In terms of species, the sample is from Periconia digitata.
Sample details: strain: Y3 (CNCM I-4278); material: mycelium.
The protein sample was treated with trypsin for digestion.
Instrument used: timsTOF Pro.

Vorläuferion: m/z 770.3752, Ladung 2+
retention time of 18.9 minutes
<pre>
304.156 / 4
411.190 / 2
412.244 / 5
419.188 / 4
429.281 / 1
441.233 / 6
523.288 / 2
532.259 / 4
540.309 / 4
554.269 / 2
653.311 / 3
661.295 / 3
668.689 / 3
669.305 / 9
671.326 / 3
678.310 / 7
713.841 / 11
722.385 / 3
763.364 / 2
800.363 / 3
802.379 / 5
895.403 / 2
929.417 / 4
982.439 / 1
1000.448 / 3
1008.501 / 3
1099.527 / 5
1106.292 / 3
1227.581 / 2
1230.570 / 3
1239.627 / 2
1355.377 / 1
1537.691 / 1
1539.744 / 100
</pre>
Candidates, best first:
- LAQQVAEMHLDER 99%
Modified residues: none; Monoisotopic mass: 1538.7511 Da; Explained intensity: 30%; Bonds covered: 10 of 12; Organism: Periconia digitata; Observed mass: 1538.736 Da; Residues whose order the peaks leave open: M8-H9, E12-R13
Marked peaks:
y2 +ER	304.156
y3 +D	419.188
y6 +MHL	800.363
y7 +E	929.417
y8 +A	1000.448
y9 +V	1099.527
y10 +Q	1227.581
y11^2+ +Q	678.310
y12^2+ +A	713.841
b5	540.309
b9	1008.501
y8-H2O	982.439
y11-H2O^2+	669.305
b5-NH3	523.288
b7-H2O	722.385